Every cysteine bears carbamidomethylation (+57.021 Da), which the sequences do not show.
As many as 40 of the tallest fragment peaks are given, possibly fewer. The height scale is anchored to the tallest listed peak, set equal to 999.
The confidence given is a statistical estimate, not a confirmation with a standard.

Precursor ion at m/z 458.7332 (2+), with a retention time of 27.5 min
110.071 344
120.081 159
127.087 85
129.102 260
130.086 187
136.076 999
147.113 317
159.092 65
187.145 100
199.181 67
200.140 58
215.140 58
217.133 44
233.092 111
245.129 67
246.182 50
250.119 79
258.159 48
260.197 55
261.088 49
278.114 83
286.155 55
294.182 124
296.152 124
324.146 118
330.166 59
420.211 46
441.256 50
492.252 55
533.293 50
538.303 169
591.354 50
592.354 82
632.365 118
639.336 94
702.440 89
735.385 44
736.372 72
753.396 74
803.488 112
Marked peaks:
- 147.113: y1+ +K
- 294.182: y2+ +F
- 538.303: y4+ +PF
- 753.396: y6+ +NT
- 278.114: b2+ +YN
- 129.102: y1-H2O+
- 130.086: y1-NH3+
- 735.385: y6-H2O+
- 736.372: y6-NH3+
- 261.088: b2-NH3+
- 250.119: a2+
- 217.133: PF-CO internal
- 245.129: PF internal
- 120.081: immonium F
- 136.076: immonium Y
Best hit: YNTPFFK
Confidence in the match: confident, 99%
Monoisotopic mass: 915.4491 Da; Mass error: +3.0 ppm; Intensity explained: 56%; Bond coverage: 5 of 6; Measured neutral mass: 915.452 Da; Order not shown by the fragments: P4-F5

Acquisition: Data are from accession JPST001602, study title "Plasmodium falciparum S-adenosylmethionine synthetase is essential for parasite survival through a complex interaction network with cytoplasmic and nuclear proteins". Experimental condition: organism: Plasmodium falciparum; strain: NF54; extract: streptavidin pull-down of biotinylated proteins; method: nanoLC-MS/MS Orbitrap Exploris 480 DDA positive mode. Digest: trypsin. For these spectra the fragmentation method was HCD.